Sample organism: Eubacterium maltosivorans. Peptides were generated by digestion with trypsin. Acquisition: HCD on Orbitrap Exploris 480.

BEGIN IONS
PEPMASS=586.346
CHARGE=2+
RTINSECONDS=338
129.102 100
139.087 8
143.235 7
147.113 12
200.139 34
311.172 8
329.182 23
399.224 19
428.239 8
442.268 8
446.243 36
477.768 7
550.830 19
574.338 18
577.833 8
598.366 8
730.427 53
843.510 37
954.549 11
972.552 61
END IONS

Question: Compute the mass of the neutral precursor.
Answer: 1170.677 Da [(m/z − 1.00728) × 2].

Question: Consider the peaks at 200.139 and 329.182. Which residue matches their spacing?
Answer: The separation is 129.043, consistent with glutamate (E) at residue mass 129.043.

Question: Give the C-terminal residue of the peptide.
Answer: It is lysine (K).

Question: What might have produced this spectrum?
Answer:
1. AKELGVKPMAK (prob. 99%)

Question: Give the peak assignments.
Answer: {"129.102": "y1-H2O", "972.552": "y9", "730.427": "y7", "843.510": "y8", "446.243": "y4", "200.139": "b2", "329.182": "b3", "399.224": "ELGV internal", "550.830": "y10(2+)", "574.338": "y5", "147.113": "y1", "954.549": "b9", "577.833": "parent-NH3(2+)", "311.172": "b3-H2O", "442.268": "b4"}